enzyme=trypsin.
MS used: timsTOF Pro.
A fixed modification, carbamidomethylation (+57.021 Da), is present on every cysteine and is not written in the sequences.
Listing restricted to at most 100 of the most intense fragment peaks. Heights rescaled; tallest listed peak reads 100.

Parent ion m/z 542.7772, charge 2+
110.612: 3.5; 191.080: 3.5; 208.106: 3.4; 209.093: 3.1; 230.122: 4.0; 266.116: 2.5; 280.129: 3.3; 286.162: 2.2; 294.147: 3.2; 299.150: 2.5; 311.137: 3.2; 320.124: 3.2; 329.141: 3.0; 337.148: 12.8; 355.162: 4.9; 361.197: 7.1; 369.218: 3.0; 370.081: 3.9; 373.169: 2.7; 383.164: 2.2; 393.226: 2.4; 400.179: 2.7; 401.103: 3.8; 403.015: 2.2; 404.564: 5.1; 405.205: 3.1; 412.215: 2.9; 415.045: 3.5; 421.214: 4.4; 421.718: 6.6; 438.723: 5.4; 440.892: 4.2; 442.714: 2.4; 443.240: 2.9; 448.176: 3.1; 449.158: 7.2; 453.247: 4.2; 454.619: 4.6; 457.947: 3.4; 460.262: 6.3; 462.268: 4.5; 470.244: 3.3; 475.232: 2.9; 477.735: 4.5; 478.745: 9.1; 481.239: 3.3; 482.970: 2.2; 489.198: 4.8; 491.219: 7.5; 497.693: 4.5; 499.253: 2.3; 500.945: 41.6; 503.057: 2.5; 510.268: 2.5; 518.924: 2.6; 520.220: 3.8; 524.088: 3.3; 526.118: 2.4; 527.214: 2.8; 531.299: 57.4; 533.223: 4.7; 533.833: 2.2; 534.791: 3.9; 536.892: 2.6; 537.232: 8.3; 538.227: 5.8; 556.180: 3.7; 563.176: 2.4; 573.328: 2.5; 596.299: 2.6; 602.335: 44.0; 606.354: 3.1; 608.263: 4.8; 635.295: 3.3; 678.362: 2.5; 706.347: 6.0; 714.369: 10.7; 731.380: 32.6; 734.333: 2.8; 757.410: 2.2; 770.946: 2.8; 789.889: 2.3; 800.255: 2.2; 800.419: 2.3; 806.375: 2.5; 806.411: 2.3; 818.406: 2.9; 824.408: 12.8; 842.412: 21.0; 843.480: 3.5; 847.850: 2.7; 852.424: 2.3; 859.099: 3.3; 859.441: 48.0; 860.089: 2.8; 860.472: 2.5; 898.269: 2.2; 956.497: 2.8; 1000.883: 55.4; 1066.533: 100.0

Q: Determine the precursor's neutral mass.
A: 1083.540 Da, which is the difference m/z − 1.00728 multiplied by 2.

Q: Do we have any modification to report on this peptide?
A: Modifications to report: none.

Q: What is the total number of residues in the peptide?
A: A total of 9 residues.

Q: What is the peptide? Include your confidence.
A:
1. QPQEAAVWR	almost certain, 99%

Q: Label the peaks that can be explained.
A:
- y2, 361.20
- y3, 460.26
- y4, 531.30
- y5, 602.34
- y6, 731.38
- y7, 859.44
- y8, 956.50
- y8²⁺, 478.75
- y3-NH3, 443.24
- y7-NH3, 842.41
- y7-H2O²⁺, 421.21
- y8-NH3²⁺, 470.24
- b2-H2O, 208.11
- b2-NH3, 209.09
- b3-NH3, 337.15
- b5-NH3, 537.23
- b6-NH3, 608.26
- b7-H2O, 706.35
- QEA internal, 329.14
- QEAA internal, 400.18
- PQEAAV internal, 596.30

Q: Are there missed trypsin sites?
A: The peptide contains none.

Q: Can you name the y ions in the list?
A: y2, y3, y4, y5, y6, y7 and y8.

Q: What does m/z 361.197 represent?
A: The ion y2 accounts for m/z 361.197: the last 2 residues (WR), charge 1+.